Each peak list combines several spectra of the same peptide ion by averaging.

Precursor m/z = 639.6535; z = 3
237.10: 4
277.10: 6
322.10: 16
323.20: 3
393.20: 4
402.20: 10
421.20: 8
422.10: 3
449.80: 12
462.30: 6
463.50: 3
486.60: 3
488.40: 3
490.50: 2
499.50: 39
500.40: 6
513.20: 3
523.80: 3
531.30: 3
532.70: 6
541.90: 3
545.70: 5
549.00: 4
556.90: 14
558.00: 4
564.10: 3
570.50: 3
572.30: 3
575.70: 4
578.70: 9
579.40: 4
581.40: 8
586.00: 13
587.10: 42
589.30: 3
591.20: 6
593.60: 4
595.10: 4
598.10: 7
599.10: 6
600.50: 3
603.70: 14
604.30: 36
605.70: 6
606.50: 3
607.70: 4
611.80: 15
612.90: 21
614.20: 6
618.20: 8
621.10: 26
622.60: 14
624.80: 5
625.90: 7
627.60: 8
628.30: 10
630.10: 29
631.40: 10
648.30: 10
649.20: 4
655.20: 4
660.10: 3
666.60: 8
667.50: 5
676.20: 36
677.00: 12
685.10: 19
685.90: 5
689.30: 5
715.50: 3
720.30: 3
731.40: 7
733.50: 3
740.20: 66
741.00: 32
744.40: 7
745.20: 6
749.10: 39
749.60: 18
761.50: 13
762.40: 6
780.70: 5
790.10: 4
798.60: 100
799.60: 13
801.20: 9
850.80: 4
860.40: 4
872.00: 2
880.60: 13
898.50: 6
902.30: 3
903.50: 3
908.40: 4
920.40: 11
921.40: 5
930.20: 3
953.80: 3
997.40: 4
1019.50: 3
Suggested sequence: TGYVQQQDVHIGESTVR
Estimated confidence: very strong
Chemical formula: C81H129N25O29; Monoisotopic mass: 1915.9388 Da; Share of listed intensity explained: 40%; Species: Schizosaccharomyces pombe; Order taken from the database: T1-G2, S14-R17
Interpreted peaks: 798.60 y14^2+, 587.10 y15^3+, 499.50 y9^2+, 749.10 y13^2+, 621.10 y11^2+, 685.10 y12^2+, 322.10 b3, 611.80 y11-18^2+, 556.90 y10^2+, 761.50 y7, 449.80 y8^2+, 920.40 b8, 648.30 y6, 578.70 b10^2+, 421.20 b4, 462.30 y4, 591.20 y5, 898.50 y8, 762.40 y7 M+1, 921.40 b8 M+1, 649.20 y6 M+1, 1019.50 b9

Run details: Sample organism: Schizosaccharomyces pombe. Fragmented using CID. Fragment masses are of low resolution, good to about 0.5 m/z.